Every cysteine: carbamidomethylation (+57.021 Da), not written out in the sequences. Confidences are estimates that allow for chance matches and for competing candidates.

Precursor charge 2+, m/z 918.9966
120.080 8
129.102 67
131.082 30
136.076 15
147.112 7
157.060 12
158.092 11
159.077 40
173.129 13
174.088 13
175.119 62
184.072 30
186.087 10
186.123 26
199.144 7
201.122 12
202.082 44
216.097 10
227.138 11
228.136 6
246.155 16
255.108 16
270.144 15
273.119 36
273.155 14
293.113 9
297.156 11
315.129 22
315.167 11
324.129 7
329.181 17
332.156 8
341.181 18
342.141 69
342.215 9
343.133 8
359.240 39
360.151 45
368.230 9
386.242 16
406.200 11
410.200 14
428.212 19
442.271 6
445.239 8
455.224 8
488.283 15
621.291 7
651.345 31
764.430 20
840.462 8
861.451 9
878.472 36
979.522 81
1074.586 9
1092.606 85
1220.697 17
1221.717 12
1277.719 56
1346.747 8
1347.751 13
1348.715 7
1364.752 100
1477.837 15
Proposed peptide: SANSLSGKLTNLYELAR, probability 99%
Molecular formula: C79H133N23O27 | Monoisotopic mass: 1835.9741 Da | Bond coverage: 15 of 16 | Measured neutral mass: 1835.979 Da
Ions assigned: a2 at 131.08; Y immonium at 136.08; y1-NH3 at 158.09; b2 at 159.08; internal-SL-CO at 173.13; internal-NS-CO at 174.09; y1 at 175.12; internal-NS-H2O at 184.07; internal-AN at 186.09; internal-GK at 186.12; internal-SL at 201.12; internal-NS at 202.08; internal-TN at 216.10; internal-NL at 228.14; y2 at 246.16; b3-H2O at 255.11; b3 at 273.12; internal-SGK at 273.16; internal-YE at 293.11; internal-NSL-H2O at 297.16; internal-NSL at 315.17; internal-LTN at 329.18; a4 at 332.16; b4-H2O at 342.14; y3-NH3 at 342.22; y3 at 359.24; b4 at 360.15; internal-LSGK at 386.24; internal-LYE at 406.20; b5-H2O at 455.22; y4 at 488.28; y5 at 651.35; y6 at 764.43; b9-H2O at 840.46; y7-NH3 at 861.45; y7 at 878.47; y8 at 979.52; y9-H2O at 1074.59; y9 at 1092.61; y10 at 1220.70; y11 at 1277.72; y12-H2O at 1346.75; y12-H2O isotope at 1347.75; y12 at 1364.75; y13 at 1477.84

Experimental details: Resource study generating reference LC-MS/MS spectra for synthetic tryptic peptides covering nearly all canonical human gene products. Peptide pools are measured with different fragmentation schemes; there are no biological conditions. Sample conditions: run type: standard. Fragmentation was carried out by HCD. The peptides are synthetic standards.